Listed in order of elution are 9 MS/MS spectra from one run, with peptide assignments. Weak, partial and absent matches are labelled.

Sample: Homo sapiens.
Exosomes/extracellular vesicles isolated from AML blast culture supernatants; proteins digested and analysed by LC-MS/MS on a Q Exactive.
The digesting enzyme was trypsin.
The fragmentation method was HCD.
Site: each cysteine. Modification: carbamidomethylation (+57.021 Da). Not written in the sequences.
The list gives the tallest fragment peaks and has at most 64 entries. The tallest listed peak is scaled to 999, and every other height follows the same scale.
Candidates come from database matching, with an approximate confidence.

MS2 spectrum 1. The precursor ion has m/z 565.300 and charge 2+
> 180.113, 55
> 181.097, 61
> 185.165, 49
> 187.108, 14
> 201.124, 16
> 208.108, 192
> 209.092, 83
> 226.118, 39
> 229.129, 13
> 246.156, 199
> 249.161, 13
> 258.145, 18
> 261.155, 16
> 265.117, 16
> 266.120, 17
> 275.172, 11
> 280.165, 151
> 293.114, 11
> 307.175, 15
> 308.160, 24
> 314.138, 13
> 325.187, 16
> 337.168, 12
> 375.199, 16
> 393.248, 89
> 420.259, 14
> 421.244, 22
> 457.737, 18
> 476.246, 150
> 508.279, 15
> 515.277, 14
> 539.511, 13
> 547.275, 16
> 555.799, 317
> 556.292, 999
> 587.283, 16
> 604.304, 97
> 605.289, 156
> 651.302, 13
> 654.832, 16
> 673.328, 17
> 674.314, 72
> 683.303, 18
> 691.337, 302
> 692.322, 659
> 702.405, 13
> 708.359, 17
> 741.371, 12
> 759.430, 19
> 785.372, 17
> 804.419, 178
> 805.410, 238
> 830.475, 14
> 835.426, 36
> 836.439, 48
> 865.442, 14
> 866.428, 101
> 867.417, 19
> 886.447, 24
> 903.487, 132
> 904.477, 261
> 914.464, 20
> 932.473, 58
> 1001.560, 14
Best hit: QPVLSQTEAR isolated at M+1
Certainty: 80%
Next best: QPVLSQ(deam)TEAR, probability 10%
Labelled peaks (first sequence): 201.124 [LS internal]; 208.108 [b2-18]; 209.092 [b2-17]; 226.118 [b2]; 229.129 [y2-17]; 246.156 [y2]; 307.175 [b3-18]; 308.160 [b3-17]; 325.187 [b3]; 337.168 [y6-18^2]; 375.199 [y3]; 420.259 [b4-18]; 421.244 [b4-17]; 476.246 [y4]; 508.279 [b5-17]; 555.799 [p-18^2]; 556.292 [p-17^2]; 587.283 [y5-17]; 604.304 [y5]; 673.328 [y6-18]; 674.314 [y6-17]; 691.337 [y6]; 804.419 [y7]; 865.442 [b8-18]; 866.428 [b8-17]; 903.487 [y8]

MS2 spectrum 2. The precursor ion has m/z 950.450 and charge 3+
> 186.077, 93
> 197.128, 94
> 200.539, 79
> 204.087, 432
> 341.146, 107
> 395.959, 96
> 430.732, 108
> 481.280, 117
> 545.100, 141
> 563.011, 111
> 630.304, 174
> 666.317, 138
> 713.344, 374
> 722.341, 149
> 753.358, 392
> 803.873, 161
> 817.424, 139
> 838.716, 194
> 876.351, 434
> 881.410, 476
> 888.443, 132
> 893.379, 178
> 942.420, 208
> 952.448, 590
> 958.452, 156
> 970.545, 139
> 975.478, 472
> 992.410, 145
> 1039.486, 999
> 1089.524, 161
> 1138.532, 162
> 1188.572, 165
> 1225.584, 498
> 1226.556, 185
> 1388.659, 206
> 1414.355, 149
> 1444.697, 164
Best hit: QGYSANNGTPVVATTYSVSAQSSM(ox)SGIR
Certainty: 90%
Labelled peaks: 197.128 [PV internal]; 666.317 [y6]; 753.358 [y7]; 876.351 [b9-17]; 881.410 [y8]; 893.379 [b9]; 952.448 [y9]; 1039.486 [y10]; 1138.532 [y11]; 1188.572 [b12]; 1225.584 [y12]; 1388.659 [y13]; 1444.697 [b15-17]

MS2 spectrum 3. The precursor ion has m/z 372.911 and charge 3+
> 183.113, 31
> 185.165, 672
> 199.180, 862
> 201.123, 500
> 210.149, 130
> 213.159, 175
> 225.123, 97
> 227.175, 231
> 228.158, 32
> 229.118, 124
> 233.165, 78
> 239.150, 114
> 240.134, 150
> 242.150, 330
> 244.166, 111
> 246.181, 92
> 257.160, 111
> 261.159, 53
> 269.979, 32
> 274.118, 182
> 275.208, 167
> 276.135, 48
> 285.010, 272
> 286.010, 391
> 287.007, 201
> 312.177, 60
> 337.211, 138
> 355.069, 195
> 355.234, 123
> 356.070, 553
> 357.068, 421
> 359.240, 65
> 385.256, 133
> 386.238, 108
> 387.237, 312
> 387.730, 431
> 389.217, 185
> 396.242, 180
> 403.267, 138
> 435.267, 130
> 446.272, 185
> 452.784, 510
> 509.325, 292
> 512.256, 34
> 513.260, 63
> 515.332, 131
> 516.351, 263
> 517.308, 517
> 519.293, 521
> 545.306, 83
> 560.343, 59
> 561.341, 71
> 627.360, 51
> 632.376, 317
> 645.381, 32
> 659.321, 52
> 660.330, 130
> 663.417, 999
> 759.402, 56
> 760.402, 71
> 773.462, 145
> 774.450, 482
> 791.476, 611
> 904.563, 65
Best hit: VLIQFLQKK
Certainty: 99%
Labelled peaks: 185.165 [a2]; 213.159 [b2]; 275.208 [y2]; 355.234 [LIQ internal]; 385.256 [y3-18]; 386.238 [y3-17]; 387.730 [y6-17^2]; 389.217 [IQF internal]; 396.242 [y6^2]; 403.267 [y3]; 452.784 [y7^2]; 509.325 [y8^2]; 516.351 [y4]; 663.417 [y5]; 774.450 [y6-17]; 791.476 [y6]; 904.563 [y7]

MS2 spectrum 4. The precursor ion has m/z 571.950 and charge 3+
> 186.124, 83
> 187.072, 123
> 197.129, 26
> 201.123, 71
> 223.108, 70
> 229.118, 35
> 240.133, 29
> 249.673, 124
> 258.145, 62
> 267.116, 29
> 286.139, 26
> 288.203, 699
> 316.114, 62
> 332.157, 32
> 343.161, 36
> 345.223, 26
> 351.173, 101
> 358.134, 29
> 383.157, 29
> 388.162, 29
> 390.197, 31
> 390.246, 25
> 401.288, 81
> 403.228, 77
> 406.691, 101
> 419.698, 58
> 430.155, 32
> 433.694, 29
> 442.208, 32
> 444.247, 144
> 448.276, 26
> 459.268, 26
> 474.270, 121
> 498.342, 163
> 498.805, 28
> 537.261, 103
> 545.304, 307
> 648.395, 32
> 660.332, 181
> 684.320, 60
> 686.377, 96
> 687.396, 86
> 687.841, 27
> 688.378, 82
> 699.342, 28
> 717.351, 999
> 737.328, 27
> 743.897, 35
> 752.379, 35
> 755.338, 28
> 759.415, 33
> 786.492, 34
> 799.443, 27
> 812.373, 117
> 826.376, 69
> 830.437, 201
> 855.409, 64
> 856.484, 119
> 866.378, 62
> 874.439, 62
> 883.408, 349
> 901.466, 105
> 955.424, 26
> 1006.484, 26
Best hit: (ac)-M(ox)YKGFQALGDAADIR
Certainty: 99%
Labelled peaks: 186.124 [KG internal]; 187.072 [DA internal]; 201.123 [DI-28 internal]; 229.118 [DI internal]; 286.139 [LGD internal]; 288.203 [y2]; 403.228 [y3]; 433.694 [b7-18^2]; 474.270 [y4]; 545.304 [y5]; 660.332 [y6]; 699.342 [y7-18]; 717.351 [y7]; 830.437 [y8]; 866.378 [b7-18]; 901.466 [y9]

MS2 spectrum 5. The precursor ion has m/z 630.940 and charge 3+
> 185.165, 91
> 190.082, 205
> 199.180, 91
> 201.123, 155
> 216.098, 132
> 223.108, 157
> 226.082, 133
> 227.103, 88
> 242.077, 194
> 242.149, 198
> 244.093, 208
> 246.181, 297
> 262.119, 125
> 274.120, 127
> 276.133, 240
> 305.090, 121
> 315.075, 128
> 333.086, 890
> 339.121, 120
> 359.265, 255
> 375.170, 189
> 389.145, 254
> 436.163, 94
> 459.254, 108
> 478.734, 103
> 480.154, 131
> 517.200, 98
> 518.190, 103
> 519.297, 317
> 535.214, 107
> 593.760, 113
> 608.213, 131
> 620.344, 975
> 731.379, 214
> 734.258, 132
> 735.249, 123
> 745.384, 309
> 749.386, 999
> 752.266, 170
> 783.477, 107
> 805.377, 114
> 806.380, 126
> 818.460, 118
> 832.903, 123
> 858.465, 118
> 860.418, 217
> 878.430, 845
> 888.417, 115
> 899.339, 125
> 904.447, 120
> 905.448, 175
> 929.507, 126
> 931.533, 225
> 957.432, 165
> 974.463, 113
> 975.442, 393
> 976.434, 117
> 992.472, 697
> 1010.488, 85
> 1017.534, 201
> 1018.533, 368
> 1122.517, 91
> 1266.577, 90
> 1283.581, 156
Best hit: DGCFQSGFNEETCLVK
Certainty: 99%
Labelled peaks: 216.098 [QS internal]; 226.082 [NE-18 internal]; 244.093 [NE internal]; 246.181 [y2]; 262.119 [FN internal]; 274.120 [CL internal]; 276.133 [FQ internal]; 305.090 [a3]; 315.075 [b3-18]; 333.086 [b3]; 359.265 [y3]; 375.170 [TCL internal]; 436.163 [CFQ internal]; 480.154 [b4]; 519.297 [y4]; 608.213 [b5]; 620.344 [y5]; 731.379 [y6-18]; 734.258 [b7-18]; 749.386 [y6]; 752.266 [b7]; 860.418 [y7-18]; 878.430 [y7]; 899.339 [b8]; 974.463 [y8-18]; 975.442 [y8-17]; 992.472 [y8]; 1122.517 [y9-17]; 1266.577 [y11-17]

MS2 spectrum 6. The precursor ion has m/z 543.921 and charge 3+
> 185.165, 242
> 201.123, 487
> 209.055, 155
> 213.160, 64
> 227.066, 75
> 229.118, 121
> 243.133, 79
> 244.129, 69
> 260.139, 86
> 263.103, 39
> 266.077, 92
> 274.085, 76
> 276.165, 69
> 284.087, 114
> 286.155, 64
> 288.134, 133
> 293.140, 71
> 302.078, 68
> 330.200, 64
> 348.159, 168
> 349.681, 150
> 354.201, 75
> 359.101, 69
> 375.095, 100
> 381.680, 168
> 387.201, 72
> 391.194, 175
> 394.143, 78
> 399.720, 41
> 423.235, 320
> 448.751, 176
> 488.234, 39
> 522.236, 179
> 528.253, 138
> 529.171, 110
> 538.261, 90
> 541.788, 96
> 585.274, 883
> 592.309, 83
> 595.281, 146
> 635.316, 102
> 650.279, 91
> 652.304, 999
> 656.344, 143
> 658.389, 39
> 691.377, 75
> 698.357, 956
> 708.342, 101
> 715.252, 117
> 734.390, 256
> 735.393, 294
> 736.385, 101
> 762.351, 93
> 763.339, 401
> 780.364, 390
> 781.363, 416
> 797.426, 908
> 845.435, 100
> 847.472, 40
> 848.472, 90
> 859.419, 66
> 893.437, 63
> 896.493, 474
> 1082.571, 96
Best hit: (carb)-DCGATWVVLGHSER
Certainty: 99%
Labelled peaks: 293.140 [y5^2]; 349.681 [y6^2]; 387.201 [TWV internal]; 391.194 [y3]; 448.751 [y8^2]; 528.253 [y4]; 541.788 [y9^2]; 585.274 [y5]; 592.309 [y10^2]; 656.344 [y12^2]; 698.357 [y6]; 797.426 [y7]; 896.493 [y8]; 1082.571 [y9]

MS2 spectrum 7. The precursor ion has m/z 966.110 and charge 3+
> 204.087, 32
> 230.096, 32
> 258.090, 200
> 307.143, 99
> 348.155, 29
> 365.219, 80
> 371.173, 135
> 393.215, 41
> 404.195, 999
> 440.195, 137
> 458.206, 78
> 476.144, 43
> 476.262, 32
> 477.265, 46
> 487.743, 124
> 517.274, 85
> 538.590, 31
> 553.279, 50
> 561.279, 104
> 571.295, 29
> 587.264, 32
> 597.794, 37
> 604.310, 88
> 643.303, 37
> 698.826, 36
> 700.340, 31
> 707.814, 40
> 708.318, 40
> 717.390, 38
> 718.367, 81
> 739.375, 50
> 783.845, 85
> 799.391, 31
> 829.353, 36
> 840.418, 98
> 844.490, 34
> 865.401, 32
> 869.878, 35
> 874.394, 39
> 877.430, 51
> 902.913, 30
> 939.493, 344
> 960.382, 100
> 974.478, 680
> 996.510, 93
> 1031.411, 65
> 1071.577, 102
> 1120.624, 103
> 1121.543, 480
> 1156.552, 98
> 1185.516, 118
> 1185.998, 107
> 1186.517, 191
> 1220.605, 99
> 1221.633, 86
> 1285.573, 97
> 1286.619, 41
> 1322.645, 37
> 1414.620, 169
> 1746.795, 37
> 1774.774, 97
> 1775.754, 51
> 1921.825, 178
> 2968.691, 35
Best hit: (ac)-GFTKTYTVGCEECTVFPCLSIPCK
Certainty: 90%
Labelled peaks: 230.096 [PC-28 internal]; 258.090 [PC internal]; 307.143 [y2]; 348.155 [b3]; 371.173 [PCL internal]; 393.215 [KTY internal]; 404.195 [y3]; 458.206 [PCLS internal]; 476.144 [GCEE internal]; 487.743 [y8^2]; 517.274 [y4]; 561.279 [y9^2]; 604.310 [y5]; 708.318 [b12^2]; 717.390 [y6]; 877.430 [y7]; 974.478 [y8]; 1121.543 [y9]; 1220.605 [y10]; 1775.754 [b15]

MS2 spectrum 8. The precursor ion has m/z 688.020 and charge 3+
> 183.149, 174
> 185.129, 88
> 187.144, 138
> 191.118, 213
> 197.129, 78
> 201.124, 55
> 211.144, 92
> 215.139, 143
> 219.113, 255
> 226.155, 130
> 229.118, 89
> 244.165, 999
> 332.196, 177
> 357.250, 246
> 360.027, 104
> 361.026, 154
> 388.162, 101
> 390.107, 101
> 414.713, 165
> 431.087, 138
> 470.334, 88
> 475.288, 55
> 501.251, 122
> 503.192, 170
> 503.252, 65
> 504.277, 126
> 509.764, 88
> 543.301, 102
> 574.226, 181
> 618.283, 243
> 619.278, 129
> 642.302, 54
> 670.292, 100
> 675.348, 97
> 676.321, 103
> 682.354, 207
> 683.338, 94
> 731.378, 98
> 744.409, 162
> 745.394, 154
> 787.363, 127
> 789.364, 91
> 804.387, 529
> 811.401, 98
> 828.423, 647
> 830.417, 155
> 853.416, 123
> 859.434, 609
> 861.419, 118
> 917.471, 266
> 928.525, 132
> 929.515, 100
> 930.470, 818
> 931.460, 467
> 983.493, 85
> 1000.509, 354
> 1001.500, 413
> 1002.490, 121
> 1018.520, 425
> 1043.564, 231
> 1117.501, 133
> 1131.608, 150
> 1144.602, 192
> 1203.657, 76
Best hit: KFLDGNELTLADCNLLPK isolated at M+1
Certainty: 90%
Labelled peaks: 183.149 [LP-28 internal]; 185.129 [LA internal]; 187.144 [LT-28 internal]; 197.129 [LT-18 internal]; 201.124 [LD-28 internal]; 211.144 [LP internal]; 215.139 [LT internal]; 226.155 [y2-18]; 229.118 [LD internal]; 244.165 [y2]; 357.250 [y3]; 388.162 [CNL internal]; 390.107 [DCN internal]; 470.334 [y4]; 501.251 [b9-17^2]; 503.192 [DCNL internal]; 504.277 [b4]; 509.764 [b9^2]; 675.348 [b6]; 744.409 [y6]; 787.363 [b7-17]; 804.387 [b7]; 859.434 [y7]; 917.471 [b8]; 930.470 [y8]; 1000.509 [b9-18]; 1001.500 [b9-17]; 1018.520 [b9]; 1043.564 [y9]; 1131.608 [b10]; 1144.602 [y10]

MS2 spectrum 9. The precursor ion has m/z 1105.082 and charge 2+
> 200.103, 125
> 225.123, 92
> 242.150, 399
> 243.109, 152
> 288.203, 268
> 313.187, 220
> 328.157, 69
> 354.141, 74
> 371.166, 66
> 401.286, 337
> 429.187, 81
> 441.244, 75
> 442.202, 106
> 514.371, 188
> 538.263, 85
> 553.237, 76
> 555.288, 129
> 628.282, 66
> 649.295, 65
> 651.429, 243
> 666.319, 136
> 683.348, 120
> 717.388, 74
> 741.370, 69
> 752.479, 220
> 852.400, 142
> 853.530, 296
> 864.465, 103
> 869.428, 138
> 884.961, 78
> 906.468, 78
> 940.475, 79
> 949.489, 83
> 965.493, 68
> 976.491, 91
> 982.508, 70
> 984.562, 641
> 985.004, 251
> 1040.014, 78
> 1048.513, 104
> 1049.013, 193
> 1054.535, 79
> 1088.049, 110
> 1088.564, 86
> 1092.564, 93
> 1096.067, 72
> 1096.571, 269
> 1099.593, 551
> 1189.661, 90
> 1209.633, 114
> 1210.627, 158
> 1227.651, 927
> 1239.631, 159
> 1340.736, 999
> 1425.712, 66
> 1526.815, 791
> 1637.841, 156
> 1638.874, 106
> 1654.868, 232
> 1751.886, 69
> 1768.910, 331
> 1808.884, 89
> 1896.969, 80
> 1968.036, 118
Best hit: LQAQNQWLQDMTTHLILR
Certainty: 99%
Labelled peaks: 200.103 [QA internal]; 225.123 [b2-17]; 242.150 [b2]; 243.109 [QN internal]; 288.203 [y2]; 313.187 [b3]; 371.166 [QNQ internal]; 401.286 [y3]; 429.187 [NQW internal]; 441.244 [b4]; 442.202 [QAQN internal]; 514.371 [y4]; 538.263 [b5-17]; 555.288 [b5]; 651.429 [y5]; 666.319 [b6-17]; 683.348 [b6]; 752.479 [y6]; 852.400 [b7-17]; 853.530 [y7]; 869.428 [b7]; 884.961 [y14^2]; 940.475 [y15-17^2]; 965.493 [b8-17]; 982.508 [b8]; 984.562 [y8]; 1092.564 [b9-18]; 1096.067 [p-18^2]; 1096.571 [p-17^2]; 1099.593 [y9]; 1209.633 [y10-18]; 1210.627 [y10-17]; 1227.651 [y10]; 1340.736 [y11]; 1526.815 [y12]; 1637.841 [y13-17]; 1654.868 [y13]; 1751.886 [y14-17]; 1768.910 [y14]; 1808.884 [b15]; 1896.969 [y15]